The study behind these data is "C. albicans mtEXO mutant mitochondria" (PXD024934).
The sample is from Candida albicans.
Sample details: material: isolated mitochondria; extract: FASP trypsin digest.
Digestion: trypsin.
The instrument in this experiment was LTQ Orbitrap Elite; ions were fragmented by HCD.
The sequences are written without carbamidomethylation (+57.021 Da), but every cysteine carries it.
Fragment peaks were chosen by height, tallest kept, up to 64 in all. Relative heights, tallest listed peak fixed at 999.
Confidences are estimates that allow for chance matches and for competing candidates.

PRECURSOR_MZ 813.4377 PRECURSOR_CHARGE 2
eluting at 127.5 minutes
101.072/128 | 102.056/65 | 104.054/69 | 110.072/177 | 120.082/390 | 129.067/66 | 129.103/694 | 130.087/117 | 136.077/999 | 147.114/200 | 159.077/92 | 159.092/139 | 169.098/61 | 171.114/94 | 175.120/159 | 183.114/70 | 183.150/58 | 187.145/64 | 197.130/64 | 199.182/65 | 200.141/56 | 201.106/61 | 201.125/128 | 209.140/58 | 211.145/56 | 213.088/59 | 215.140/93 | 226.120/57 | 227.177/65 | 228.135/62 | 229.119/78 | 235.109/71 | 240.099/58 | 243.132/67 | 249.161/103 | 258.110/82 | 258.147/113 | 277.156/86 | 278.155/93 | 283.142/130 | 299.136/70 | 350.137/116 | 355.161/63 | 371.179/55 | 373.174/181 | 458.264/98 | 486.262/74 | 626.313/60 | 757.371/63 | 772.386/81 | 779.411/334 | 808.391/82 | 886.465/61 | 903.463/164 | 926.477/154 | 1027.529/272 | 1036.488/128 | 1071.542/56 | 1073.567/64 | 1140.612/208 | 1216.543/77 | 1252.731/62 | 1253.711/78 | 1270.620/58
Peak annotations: 175.120 [y1], 779.411 [y7], 926.477 [y8], 1027.529 [y9], 1140.612 [y10], 1253.711 [y11], 171.114 [b2], 258.147 [b3], 373.174 [b4], 486.262 [b5], 355.161 [b4-H2O], 458.264 [a5], 120.082 [imm(F)]
Putative peptide: LGSDIITFPSAFTTR - 0.99
PTMs: none | Elemental formula: C74H116N18O23 | Calculated monoisotopic mass: 1624.8461 Da | Precursor mass error: +9.1 ppm | Cleavages seen: 8 of 14 | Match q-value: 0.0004 | Protein match: Hydrolase (NIT2, A0A1D8PTV6) | Taxon: Candida albicans